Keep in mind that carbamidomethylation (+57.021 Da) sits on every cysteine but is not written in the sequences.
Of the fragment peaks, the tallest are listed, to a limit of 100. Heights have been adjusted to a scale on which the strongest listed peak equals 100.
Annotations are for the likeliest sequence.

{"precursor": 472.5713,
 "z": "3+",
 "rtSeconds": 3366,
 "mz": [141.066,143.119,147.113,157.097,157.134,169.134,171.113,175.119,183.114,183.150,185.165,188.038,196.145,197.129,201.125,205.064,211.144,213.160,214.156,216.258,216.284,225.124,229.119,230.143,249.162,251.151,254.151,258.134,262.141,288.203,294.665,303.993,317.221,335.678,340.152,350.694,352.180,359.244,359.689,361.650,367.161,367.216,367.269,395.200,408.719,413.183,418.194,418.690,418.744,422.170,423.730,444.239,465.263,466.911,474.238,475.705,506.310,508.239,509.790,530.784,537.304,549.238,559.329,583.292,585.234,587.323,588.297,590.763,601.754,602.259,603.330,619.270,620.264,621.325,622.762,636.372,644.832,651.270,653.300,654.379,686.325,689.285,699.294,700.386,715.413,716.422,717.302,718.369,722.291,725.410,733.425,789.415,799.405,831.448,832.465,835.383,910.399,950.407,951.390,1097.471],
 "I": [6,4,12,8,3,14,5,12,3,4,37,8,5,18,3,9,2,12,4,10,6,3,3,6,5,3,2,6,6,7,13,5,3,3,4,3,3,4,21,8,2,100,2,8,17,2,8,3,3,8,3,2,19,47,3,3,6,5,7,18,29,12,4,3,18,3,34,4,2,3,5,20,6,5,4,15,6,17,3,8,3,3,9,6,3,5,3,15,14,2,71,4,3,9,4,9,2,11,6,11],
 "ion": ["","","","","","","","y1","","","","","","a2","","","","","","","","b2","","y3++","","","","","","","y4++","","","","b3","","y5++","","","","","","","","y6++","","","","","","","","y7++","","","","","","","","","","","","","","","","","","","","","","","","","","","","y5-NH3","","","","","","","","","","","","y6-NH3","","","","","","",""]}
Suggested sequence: (-17.03)-QLDM(+15.99)ILDEQRR [0.90]
Mods: cyclisation to pyroglutamate on the N-terminus and oxidation on M4 | Molecular formula: C58H98N18O21S | Precursor error: +3.2 ppm | Bonds covered: 8 of 10 | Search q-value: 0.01 | Taxon: Bos taurus | Observed mass: 1414.692 Da | Residues whose order the peaks leave open: Q1-L2, Q9-R10
Probable second peptide in the scan: LGM(+15.99)FDLHYCDK (3+, m/z 472.21): 147.11 -> y1 | 171.11 -> b2 | 262.14 -> y2 | 422.17 -> y3 | 585.23 -> y4 | 722.29 -> y5 | 835.38 -> y6 | 950.41 -> y7 | 1097.47 -> y8

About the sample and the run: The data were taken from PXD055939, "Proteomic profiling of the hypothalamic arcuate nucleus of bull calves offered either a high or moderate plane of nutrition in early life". Sampled organism(s): Bos taurus. The protein sample was treated with trypsin for digestion. Instrument used: Q Exactive HF. Fragmentation used: HCD.